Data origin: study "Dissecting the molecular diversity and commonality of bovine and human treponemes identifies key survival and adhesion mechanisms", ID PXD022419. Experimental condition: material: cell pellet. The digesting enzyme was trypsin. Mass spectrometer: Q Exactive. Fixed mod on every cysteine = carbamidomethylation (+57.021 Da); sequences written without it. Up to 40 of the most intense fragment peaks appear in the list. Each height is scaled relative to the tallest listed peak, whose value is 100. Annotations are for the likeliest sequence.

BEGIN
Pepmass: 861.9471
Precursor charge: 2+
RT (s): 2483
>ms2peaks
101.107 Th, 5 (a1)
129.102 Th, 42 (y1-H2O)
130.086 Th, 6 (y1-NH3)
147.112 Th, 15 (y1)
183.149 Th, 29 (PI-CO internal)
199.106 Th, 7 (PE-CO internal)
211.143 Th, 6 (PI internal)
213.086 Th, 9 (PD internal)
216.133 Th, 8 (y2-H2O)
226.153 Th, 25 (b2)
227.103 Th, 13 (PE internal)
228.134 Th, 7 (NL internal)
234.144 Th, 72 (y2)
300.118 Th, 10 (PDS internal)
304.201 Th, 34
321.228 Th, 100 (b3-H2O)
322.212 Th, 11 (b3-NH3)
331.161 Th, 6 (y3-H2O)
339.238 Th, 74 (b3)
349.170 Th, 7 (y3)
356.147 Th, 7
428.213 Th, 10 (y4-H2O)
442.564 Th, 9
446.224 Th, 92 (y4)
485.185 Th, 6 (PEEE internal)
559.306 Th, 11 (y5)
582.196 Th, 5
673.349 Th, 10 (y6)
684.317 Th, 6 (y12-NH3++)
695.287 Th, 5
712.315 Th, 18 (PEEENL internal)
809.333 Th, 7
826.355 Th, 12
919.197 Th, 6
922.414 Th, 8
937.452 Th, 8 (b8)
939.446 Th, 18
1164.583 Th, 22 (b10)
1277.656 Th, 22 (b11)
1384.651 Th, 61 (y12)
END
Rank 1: KPIPEEENLNLPDSK
Match probability: 0.99
Close rivals: n/a
Mods: none; Calculated monoisotopic mass: 1721.8836 Da; Precursor error: -2.3 ppm; Explained intensity: 87%; Bonds covered: 9 of 14; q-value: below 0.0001; Protein: Flagellar filament outer layer protein FlaA (HMPREF9195_00015, A0AA87NS52); Protein positions: 86-100; Order taken from the database: K1-P2, P4-N8